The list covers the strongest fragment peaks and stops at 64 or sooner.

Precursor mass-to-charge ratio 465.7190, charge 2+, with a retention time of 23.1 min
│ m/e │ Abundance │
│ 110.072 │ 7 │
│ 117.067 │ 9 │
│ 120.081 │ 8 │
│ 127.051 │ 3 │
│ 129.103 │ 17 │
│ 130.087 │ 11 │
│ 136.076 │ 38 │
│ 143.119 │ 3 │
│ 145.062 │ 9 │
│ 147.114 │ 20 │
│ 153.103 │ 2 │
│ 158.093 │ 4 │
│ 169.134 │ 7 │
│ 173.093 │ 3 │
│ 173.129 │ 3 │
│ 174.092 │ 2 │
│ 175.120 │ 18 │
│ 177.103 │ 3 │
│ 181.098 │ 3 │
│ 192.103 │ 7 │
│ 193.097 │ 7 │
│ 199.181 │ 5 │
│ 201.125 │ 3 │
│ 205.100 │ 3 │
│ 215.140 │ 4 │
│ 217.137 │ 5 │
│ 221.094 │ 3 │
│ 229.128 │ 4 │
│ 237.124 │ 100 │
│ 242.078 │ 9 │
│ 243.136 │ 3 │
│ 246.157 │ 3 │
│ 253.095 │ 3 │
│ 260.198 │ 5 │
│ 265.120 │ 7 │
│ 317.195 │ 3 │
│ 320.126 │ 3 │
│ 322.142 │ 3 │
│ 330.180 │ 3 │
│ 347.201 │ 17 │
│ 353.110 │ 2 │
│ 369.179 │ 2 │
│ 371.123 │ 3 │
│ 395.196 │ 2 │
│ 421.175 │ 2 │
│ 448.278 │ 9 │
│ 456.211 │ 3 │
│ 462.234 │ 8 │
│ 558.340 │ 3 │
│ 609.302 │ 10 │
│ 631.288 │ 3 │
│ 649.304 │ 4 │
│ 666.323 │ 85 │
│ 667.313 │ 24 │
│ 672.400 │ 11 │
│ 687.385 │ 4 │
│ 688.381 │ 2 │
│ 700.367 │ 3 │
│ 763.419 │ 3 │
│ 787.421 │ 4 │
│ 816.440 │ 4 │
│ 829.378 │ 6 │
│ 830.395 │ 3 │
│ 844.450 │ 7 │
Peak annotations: [(175.120, "y1 +R"), (246.157, "y2 +A"), (347.201, "y3 +T"), (462.234, "y4 +D"), (609.302, "y5 +F"), (666.323, "y6 +G"), (265.120, "b2 +TY"), (322.142, "b3 +G"), (158.093, "y1-NH3"), (229.128, "y2-NH3"), (330.180, "y3-NH3"), (649.304, "y6-NH3"), (237.124, "a2"), (173.093, "internal TA"), (177.103, "internal GF-CO"), (193.097, "internal YG-CO"), (205.100, "internal GF"), (221.094, "internal YG"), (320.126, "internal GFD"), (421.175, "internal GFDT"), (120.081, "imm F"), (136.076, "imm Y")]
Suggested sequence: TYGFDTAR (confidence 99%)
Elemental formula: C41H59N11O14; Theoretical neutral mass: 929.4243 Da; Bonds covered: 6 of 7; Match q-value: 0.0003

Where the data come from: Peptides were produced with trypsin as the protease. Precursor fragmentation: HCD.